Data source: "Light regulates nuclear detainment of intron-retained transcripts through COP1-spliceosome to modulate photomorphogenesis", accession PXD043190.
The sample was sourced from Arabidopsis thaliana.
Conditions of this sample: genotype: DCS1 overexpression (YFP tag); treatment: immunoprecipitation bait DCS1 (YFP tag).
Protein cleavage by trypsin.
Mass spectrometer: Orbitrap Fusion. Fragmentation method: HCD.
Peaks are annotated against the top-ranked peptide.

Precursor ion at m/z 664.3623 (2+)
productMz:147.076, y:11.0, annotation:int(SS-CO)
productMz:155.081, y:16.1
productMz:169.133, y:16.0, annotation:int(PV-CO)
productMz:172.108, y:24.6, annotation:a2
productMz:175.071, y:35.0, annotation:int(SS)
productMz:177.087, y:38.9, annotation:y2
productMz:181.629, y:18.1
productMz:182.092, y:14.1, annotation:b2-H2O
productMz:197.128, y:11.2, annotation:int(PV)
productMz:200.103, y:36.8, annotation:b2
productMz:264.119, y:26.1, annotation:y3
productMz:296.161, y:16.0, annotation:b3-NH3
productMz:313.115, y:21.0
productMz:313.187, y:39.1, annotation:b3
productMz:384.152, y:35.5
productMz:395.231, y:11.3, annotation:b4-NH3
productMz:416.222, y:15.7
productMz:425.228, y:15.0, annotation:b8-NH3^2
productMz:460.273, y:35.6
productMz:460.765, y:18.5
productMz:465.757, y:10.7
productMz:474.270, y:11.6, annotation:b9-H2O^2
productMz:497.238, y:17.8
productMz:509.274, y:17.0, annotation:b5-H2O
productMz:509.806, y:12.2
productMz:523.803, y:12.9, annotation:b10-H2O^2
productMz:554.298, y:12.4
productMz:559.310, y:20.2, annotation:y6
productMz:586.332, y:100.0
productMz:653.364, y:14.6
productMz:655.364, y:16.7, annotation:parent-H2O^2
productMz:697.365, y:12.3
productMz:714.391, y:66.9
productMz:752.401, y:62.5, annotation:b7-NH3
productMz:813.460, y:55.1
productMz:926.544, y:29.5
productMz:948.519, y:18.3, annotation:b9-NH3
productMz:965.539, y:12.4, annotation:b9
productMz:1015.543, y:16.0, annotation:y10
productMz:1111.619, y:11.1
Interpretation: QAIVDKNPVVSSA - almost certain
Molecular formula: C57H98N16O20
Precursor mass error: -3.2 ppm
Intensity explained: 49%
Cleavages seen: 6 of 12
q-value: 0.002
From protein: Coatomer subunit gamma (At4g34450, Q0WW26)
Residues: 148-160
Peptide ends: one end was not made by the enzyme
Residues whose order the peaks leave open: Q1-A2, V4-N7, P8-V9, S12-A13